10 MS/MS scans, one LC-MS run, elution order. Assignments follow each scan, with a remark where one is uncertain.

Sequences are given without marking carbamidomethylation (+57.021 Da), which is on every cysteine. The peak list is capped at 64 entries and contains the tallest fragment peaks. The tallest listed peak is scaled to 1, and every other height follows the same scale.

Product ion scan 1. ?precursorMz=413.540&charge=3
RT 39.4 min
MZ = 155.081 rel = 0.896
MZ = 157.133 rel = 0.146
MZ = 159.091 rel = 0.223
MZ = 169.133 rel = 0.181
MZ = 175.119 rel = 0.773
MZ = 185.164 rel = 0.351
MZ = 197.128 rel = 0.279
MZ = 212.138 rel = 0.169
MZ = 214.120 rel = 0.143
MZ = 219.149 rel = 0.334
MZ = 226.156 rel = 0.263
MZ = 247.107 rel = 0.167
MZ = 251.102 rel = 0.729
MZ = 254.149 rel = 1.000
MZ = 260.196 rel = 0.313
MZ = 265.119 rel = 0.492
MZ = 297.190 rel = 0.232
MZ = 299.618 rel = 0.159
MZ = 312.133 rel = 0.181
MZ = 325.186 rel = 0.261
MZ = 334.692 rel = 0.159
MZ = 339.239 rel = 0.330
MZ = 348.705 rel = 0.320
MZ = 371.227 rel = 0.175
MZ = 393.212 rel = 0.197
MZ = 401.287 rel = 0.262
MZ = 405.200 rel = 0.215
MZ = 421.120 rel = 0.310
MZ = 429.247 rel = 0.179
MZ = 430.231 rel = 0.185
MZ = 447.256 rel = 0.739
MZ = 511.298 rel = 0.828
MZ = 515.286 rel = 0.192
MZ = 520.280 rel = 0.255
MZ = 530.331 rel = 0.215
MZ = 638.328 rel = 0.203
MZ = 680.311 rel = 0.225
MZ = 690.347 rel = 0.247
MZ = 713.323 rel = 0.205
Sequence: not identified

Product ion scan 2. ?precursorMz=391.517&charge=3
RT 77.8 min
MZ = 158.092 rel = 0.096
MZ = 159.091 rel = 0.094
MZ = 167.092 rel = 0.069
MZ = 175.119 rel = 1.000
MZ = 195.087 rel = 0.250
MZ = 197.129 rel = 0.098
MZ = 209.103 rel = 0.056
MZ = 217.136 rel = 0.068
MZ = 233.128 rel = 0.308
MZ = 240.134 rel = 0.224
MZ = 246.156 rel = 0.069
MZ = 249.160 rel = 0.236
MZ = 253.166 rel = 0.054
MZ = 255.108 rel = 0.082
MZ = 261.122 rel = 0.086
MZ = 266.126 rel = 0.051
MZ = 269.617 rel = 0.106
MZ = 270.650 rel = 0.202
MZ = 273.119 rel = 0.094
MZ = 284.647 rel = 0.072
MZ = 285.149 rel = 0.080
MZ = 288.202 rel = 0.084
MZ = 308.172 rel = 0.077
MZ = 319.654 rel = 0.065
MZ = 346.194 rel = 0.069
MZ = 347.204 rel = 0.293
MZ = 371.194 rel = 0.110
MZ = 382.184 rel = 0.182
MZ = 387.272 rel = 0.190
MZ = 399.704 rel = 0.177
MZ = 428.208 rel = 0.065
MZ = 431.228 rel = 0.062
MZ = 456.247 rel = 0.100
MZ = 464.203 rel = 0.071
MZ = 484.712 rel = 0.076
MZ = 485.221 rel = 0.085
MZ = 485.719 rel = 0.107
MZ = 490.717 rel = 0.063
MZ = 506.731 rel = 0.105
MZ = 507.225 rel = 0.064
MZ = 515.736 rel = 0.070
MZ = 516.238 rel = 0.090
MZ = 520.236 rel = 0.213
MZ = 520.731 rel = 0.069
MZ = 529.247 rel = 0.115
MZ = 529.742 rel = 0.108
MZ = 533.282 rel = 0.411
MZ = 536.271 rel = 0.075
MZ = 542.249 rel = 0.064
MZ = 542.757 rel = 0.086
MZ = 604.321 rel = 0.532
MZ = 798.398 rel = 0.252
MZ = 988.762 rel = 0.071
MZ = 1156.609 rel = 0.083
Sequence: unassigned

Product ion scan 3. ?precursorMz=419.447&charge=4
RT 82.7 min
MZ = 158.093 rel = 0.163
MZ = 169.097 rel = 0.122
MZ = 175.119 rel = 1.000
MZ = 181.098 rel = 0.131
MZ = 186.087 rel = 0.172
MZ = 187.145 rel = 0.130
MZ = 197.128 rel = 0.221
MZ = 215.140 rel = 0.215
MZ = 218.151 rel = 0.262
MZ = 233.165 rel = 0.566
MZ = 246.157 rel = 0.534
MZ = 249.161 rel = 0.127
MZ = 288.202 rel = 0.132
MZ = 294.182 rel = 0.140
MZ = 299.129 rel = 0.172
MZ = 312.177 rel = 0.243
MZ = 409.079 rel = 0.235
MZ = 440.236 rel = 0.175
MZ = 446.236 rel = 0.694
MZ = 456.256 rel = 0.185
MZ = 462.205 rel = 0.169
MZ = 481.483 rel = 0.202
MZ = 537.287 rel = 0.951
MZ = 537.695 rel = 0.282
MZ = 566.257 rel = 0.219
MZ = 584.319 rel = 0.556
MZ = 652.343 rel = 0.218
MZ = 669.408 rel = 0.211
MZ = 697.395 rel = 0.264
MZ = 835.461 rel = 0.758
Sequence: no confident match

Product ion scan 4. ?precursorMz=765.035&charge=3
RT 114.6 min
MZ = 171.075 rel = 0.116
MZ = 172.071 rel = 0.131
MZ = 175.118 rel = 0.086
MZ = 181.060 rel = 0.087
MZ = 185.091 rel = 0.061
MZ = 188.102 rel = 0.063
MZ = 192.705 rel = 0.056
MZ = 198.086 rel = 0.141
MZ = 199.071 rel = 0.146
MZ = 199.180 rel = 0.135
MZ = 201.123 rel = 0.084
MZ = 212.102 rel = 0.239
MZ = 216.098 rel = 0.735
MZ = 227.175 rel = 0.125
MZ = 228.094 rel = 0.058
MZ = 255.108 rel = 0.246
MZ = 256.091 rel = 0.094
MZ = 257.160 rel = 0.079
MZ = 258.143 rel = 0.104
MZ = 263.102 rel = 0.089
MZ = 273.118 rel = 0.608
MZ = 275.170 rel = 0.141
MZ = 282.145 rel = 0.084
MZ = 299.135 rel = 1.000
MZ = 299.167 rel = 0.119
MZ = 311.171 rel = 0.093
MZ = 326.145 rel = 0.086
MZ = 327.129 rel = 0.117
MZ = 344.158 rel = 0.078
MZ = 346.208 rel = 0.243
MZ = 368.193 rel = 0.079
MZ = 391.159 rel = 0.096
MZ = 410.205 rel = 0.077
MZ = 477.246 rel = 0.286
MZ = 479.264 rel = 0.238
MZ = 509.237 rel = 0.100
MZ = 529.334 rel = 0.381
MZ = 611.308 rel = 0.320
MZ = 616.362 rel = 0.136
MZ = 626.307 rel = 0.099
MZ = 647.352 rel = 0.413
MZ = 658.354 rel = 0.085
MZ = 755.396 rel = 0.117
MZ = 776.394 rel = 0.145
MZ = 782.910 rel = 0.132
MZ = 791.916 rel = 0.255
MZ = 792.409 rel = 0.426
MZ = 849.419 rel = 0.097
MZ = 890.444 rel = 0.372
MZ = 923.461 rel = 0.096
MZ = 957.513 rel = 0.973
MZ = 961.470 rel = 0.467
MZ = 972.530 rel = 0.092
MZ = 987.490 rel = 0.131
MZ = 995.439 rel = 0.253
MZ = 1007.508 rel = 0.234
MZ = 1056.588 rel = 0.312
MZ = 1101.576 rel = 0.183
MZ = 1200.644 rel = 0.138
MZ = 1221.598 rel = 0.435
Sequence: no confident match

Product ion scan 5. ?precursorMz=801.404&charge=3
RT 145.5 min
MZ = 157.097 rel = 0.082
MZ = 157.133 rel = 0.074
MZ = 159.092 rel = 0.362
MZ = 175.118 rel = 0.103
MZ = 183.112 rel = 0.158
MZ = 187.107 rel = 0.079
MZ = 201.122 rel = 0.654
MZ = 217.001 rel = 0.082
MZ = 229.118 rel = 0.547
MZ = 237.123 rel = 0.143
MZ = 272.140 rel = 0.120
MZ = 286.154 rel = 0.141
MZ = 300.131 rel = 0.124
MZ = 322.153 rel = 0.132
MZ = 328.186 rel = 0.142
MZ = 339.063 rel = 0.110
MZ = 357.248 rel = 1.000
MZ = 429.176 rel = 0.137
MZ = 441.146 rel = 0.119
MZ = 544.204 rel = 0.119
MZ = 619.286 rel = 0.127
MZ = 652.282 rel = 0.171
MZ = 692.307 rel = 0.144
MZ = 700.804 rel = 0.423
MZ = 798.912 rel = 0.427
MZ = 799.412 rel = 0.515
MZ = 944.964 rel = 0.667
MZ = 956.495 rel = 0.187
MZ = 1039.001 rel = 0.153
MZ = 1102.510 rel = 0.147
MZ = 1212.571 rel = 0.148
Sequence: EVVWYEPDADLRDTEQVPLK (0.85)
Mods: none | Protein: site-specific DNA-methyltransferase (adenine-specific) (PA2735, Q9I0A7)
Ion assignments: y3 (357.248); y16 2+ (944.964); a2 (201.122); b2 (229.118); y14 2+ iso1 (799.412); y14 2+ (798.912); imm W (159.092); b3 (328.186); internal VW (286.154)

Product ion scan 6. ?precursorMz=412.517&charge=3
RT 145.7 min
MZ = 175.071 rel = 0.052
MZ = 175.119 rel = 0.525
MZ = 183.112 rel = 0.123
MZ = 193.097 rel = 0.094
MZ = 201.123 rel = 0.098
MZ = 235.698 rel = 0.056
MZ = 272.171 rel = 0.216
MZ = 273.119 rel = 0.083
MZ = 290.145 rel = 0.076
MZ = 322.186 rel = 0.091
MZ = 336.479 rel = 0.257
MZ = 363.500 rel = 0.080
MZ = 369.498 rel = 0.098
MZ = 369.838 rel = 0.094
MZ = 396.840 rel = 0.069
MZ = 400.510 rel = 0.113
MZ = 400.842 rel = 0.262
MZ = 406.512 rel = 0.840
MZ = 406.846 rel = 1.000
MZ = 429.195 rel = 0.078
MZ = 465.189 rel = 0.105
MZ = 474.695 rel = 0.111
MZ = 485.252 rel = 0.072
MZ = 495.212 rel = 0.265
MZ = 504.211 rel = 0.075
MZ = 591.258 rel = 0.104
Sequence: unidentified

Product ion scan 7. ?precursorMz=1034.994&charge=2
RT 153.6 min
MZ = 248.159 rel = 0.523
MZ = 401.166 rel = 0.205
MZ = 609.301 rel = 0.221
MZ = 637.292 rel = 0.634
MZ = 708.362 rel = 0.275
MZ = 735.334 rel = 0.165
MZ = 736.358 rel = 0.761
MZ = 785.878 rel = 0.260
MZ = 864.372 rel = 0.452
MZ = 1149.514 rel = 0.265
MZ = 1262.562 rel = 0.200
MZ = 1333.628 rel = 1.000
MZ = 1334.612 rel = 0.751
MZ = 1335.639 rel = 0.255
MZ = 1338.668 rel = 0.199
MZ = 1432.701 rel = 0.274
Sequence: no reliable match

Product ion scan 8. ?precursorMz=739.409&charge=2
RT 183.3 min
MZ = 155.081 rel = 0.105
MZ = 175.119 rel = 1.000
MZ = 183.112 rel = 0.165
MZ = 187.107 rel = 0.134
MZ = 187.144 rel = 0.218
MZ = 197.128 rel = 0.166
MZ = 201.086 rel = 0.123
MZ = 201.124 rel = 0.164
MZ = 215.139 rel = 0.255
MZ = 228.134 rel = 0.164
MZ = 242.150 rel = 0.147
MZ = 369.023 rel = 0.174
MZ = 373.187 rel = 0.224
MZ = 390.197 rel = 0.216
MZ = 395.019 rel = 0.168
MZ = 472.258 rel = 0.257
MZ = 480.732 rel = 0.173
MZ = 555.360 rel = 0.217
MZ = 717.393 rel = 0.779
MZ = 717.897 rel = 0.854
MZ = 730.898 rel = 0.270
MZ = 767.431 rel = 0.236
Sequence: unassigned

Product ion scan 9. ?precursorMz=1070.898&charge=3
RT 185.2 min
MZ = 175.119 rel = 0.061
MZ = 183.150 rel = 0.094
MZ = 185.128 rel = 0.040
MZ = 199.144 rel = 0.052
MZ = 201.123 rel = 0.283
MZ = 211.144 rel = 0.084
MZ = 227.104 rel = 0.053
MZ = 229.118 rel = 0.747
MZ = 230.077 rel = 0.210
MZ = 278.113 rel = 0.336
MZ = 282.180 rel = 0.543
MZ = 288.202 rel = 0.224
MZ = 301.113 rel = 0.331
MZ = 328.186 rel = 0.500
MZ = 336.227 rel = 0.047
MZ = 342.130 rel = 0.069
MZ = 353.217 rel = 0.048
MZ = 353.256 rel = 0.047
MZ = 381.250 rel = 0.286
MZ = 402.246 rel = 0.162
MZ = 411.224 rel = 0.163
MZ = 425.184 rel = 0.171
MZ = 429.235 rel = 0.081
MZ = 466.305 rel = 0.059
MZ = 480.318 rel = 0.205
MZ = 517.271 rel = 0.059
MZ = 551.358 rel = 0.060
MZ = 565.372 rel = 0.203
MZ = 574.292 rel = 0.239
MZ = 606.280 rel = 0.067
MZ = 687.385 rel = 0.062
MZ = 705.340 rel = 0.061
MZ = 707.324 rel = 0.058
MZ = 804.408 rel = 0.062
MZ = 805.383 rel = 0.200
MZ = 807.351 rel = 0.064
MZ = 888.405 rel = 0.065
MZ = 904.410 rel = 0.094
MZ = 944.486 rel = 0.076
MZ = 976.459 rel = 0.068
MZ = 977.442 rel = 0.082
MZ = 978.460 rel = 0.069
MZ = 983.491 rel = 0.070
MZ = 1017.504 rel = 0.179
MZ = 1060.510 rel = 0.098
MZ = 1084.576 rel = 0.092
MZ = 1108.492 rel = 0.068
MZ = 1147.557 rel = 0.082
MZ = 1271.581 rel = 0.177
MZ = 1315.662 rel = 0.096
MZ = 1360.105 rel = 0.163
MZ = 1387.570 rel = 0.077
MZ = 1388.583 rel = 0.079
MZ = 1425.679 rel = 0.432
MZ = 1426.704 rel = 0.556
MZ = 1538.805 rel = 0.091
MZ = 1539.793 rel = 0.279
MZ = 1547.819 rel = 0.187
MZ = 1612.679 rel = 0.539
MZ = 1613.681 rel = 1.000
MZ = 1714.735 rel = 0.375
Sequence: not identified
Part of the spectrum fits: VEVVTPEDYMGDVMGDLNR (2+), giving y1 (175.119); b2 (229.118); b3 (328.186); y3 (402.246); y4 (517.271); y5 (574.292); y6 (705.340); y7 (804.408)

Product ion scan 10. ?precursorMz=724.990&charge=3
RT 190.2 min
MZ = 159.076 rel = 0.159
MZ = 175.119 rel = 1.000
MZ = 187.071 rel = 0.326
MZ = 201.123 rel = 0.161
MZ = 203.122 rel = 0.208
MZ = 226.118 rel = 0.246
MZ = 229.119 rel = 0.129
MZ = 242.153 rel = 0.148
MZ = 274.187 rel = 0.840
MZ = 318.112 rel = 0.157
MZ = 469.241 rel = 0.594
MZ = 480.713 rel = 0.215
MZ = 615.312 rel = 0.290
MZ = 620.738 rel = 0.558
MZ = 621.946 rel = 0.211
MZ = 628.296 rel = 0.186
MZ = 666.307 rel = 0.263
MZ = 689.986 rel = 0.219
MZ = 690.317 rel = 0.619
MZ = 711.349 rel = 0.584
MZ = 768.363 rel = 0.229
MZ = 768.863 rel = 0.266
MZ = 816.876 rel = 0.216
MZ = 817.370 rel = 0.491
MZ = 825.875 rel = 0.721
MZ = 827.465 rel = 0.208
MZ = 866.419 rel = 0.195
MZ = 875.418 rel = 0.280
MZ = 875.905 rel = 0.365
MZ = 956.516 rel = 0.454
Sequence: no reliable match

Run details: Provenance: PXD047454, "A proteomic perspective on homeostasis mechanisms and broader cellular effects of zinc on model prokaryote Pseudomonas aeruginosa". The biological source of the sample is Pseudomonas aeruginosa PAO1. Conditions of this sample: material: cells; medium: M9 minimal medium; time: 16 h (mid-log phase). The proteins underwent trypsin digestion. Instrument for these spectra: Q Exactive.